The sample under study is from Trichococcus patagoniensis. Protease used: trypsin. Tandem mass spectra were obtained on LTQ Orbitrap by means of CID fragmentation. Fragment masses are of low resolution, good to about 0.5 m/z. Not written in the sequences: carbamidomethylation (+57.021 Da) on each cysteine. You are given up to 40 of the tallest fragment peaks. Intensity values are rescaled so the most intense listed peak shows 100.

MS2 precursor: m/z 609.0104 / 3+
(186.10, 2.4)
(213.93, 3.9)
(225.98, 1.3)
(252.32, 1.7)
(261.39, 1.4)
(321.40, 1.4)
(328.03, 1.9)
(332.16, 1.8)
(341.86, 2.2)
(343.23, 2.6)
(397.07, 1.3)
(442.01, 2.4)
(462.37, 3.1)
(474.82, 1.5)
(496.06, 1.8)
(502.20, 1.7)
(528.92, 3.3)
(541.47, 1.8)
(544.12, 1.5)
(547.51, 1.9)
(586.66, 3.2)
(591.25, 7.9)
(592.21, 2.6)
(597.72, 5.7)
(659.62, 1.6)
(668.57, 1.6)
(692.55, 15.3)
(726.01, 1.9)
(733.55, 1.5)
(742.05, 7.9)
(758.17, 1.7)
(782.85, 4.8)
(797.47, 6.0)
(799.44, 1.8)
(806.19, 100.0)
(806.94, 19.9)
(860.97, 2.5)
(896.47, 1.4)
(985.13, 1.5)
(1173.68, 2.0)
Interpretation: NVEVPISQLEKVLDNK
Certainty: 90%
Modifications: none; Monoisotopic mass: 1823.9993 Da; Mass error: +5.5 ppm; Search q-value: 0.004; Organism: Trichococcus patagoniensis; Stretches of unproven order: N1-V2, P5-I6, S7-D14, N15-K16
Identified fragments:
| m/z | ion |
|---|---|
| 806.19 | y14++ |
| 692.55 | y12++ |
| 742.05 | y13++ |
| 797.47 | y14-H2O++ |
| 782.85 | b14++ |
| 213.93 | b2 |
| 343.23 | b3 |
| 442.01 | b4 |
| 186.10 | a2 |
| 1173.68 | y10 |